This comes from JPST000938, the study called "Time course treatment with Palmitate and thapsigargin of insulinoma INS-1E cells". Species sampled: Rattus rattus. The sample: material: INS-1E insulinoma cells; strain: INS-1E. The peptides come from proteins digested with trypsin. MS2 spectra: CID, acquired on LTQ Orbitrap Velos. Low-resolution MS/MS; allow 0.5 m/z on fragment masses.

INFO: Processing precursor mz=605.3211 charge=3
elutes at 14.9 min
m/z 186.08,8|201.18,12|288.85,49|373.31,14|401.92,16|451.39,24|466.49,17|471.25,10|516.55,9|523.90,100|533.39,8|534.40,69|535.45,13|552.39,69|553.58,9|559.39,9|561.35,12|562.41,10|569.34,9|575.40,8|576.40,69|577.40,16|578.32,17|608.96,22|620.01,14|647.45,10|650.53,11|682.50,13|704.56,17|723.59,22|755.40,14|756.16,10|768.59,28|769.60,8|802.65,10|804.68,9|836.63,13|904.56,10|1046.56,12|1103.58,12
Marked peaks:
y1	451.39
y4	768.59
y8 2+	620.01
b2	576.40
b2 2+	288.85
b4 2+	401.92
b5 2+	466.49
b6	1046.56
b6 2+	523.90
b7	1103.58
b7 2+	552.39
b8 2+	608.96
b9 2+	682.50
b2-NH3	559.39
b2 isotope	577.40
y4 isotope	769.60
Candidate sequences:
- (+304.21)-RDPEEDGIM(+15.99)K(+304.21): 99%
Mods: an iTRAQ 8-plex tag on the N-terminus, oxidation on M9 and an iTRAQ 8-plex tag on K10; Chemical formula: C62[13C]14H128N20[15N]2O26S; Monoisotopic mass: 1812.9501 Da; Explained intensity: 59%; Backbone bonds with an ion: 7 of 9; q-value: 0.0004; Neutral mass: 1812.941 Da; Order not shown by the fragments: R1-D2, P3-E4